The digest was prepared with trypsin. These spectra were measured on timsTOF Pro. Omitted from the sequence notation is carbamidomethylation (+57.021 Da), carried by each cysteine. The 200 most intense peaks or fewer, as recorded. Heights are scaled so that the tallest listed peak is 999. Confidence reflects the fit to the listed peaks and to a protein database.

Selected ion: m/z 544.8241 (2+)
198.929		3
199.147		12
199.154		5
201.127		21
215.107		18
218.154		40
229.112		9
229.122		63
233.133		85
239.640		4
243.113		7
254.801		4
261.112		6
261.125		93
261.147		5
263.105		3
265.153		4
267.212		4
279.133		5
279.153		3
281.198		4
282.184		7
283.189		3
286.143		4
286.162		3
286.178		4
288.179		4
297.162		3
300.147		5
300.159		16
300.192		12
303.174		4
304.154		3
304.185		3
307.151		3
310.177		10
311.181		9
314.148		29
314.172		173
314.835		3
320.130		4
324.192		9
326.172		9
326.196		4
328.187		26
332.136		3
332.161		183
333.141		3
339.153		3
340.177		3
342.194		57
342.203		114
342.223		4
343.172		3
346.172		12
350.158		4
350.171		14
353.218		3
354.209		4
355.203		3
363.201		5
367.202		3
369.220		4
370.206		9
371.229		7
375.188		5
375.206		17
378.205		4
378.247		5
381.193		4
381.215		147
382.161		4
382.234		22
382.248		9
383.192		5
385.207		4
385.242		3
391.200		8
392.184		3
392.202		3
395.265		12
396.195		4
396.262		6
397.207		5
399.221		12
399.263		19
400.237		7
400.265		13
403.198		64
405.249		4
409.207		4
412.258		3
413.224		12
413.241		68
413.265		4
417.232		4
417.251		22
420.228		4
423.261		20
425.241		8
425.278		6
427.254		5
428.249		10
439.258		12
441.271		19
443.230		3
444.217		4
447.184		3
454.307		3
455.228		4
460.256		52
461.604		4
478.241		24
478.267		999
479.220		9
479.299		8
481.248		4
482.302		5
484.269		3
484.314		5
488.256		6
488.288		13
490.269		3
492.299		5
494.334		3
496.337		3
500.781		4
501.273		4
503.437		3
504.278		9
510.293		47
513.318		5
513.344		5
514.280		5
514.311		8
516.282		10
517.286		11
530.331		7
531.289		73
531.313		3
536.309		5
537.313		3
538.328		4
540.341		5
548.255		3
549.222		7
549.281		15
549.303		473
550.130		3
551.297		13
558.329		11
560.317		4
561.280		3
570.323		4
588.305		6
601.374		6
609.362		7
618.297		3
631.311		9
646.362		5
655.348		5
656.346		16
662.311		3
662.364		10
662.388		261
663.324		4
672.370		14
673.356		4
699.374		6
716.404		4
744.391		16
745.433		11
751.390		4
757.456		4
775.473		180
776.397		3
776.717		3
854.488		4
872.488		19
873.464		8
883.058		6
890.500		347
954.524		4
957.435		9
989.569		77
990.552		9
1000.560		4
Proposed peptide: VVDLLAPYAK - leaning or VVDLIAPYAK - doubtful
Neutral mass: 1087.634 Da
Assignments, assuming the first:
381.22  y3
478.27  y4
549.30  y5
662.39  y6
775.47  y7
890.50  y8
989.57  y9
199.15  b2
314.17  b3
427.25  b4
540.34  b5
363.20  y3-H2O
460.26  y4-H2O
872.49  y8-H2O
286.18  a3
399.26  a4
536.31  p-NH3^2
261.13  internal-PY
282.18  internal-LAP
328.19  internal-VDL
332.16  internal-APY
342.20  internal-DLL
395.27  internal-LLAP
403.20  internal-APYA
413.24  internal-DLLA
441.27  internal-VDLL
283.19  internal-LAP+i